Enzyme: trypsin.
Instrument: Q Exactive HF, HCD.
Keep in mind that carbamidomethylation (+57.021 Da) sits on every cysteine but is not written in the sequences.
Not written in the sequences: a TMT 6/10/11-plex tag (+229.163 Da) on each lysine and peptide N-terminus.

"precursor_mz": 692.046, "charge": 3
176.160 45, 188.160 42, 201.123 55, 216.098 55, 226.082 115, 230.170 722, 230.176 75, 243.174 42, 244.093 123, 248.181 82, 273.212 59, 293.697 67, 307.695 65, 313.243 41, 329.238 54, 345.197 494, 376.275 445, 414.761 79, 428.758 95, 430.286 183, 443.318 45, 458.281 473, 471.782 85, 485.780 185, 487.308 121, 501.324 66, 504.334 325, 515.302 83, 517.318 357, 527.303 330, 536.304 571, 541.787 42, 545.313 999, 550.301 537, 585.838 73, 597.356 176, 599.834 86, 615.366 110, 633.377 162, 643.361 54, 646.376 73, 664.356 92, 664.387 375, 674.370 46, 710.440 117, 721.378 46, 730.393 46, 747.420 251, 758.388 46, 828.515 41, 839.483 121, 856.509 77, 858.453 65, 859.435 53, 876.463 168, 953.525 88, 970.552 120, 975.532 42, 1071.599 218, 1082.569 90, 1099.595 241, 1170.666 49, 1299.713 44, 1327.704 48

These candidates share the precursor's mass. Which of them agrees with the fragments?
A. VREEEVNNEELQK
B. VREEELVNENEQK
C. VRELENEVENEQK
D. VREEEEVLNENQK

Candidate C, VRELENEVENEQK. In terms of matched b and y ions, the counts are 5 for A, 12 for B, 19 for C and 8 for D.

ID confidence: confident
Peak labels:
m/z 376.275: y_1+
m/z 504.334: y_2+
m/z 633.377: y_3+
m/z 747.420: y_4+
m/z 876.463: y_5+
m/z 975.532: y_6+
m/z 329.238: b_1+
m/z 243.174: b_2++
m/z 307.695: b_3++
m/z 856.509: b_5+
m/z 428.758: b_5++
m/z 970.552: b_6+
m/z 485.780: b_6++
m/z 1099.595: b_7+
m/z 550.301: b_7++
m/z 599.834: b_8++
m/z 1327.704: b_9+
m/z 664.356: b_9++
m/z 721.378: b_10++
m/z 487.308: y_2-NH3+
m/z 615.366: y_3-H2O+
m/z 730.393: y_4-NH3+
m/z 858.453: y_5-H2O+
m/z 859.435: y_5-NH3+
m/z 597.356: b_3-NH3+
m/z 710.440: b_4-NH3+
m/z 839.483: b_5-NH3+
m/z 953.525: b_6-NH3+
m/z 1082.569: b_7-NH3+
m/z 541.787: b_7-NH3++
m/z 828.515: a_5+
m/z 1071.599: a_7+
m/z 1299.713: a_9+
m/z 230.170: cleaved tag